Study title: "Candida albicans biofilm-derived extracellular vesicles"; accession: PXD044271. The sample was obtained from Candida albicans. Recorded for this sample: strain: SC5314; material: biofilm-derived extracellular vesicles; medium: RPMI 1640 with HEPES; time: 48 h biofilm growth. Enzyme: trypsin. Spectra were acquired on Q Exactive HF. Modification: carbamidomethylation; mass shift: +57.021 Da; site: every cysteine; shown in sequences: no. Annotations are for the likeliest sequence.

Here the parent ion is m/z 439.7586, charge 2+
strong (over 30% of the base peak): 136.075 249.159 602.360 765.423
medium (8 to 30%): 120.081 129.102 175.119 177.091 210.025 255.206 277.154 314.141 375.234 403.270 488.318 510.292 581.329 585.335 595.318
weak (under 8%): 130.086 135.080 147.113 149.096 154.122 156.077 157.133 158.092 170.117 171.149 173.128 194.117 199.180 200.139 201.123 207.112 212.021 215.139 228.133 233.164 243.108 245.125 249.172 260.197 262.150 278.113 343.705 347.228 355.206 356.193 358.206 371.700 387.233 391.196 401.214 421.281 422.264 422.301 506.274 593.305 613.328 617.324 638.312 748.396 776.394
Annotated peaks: 175.12 (y1 +R) | 262.15 (y2 +S) | 375.23 (y3 +L) | 488.32 (y4 +L) | 602.36 (y5 +N) | 765.42 (y6 +Y) | 277.15 (b2 +LY) | 391.20 (b3 +N) | 158.09 (y1-NH3) | 245.13 (y2-NH3) | 358.21 (y3-NH3) | 585.34 (y5-NH3) | 748.40 (y6-NH3) | 249.16 (a2) | 173.13 (int LS-CO) | 200.14 (int NL-CO) | 201.12 (int LS) | 228.13 (int NL) | 278.11 (int YN) | 136.08 (imm Y)
Proposed peptides:
* LYNLLSR (99%)
Modifications: none
Monoisotopic mass: 877.5022 Da
Precursor mass error: +0.6 ppm
Intensity explained: 60%
Backbone bonds with an ion: 6 of 6
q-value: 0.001
Protein: Uncharacterized protein (CAALFM_CR09580CA, A0A1D8PU09)
Position in protein: 265-271
Measured neutral mass: 877.503 Da
Order not shown by the fragments: none